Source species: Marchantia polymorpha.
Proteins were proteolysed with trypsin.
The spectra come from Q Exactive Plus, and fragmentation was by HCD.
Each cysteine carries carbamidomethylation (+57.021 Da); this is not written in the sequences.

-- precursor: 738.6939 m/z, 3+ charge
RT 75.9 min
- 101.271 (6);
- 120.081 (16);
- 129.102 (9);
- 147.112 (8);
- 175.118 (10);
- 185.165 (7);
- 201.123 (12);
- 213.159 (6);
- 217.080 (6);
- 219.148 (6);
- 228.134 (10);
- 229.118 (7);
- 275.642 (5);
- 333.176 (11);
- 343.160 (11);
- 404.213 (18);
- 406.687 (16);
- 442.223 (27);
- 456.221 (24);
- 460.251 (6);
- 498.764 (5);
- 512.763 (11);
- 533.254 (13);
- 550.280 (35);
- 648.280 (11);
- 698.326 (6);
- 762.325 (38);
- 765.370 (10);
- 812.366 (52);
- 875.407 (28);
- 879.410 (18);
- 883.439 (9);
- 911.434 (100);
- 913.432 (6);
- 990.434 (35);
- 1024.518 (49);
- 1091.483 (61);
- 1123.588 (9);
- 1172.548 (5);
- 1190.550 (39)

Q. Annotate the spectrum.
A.
ion	m/z
y1+	147.112
y3+	333.176
y4+	404.213
y5+	533.254
y6+	648.280
y7+	762.325
y8+	875.407
y9+	990.434
y10+	1091.483
y11+	1190.550
b7+	698.326
b8+	812.366
b8++	406.687
b9+	911.434
b9++	456.221
b10+	1024.518
b10++	512.763
b11+	1123.588
y1-H2O+	129.102
y11-H2O+	1172.548
a2+	219.148
a9+	883.439
internal VI-CO	185.165
internal VT	201.123
internal VI	213.159
internal TD	217.080
internal IN	228.134
internal DI	229.118
internal DIN	343.160
imm(F)	120.081

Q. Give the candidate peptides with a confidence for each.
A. VFADHGANVIVTDINDEAGEK (very strong, 99%)

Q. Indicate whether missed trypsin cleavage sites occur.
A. No, none.

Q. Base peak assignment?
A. The m/z 911.434 peak is b9+, meaning the first 9 residues (VFADHGANV), charge 1+.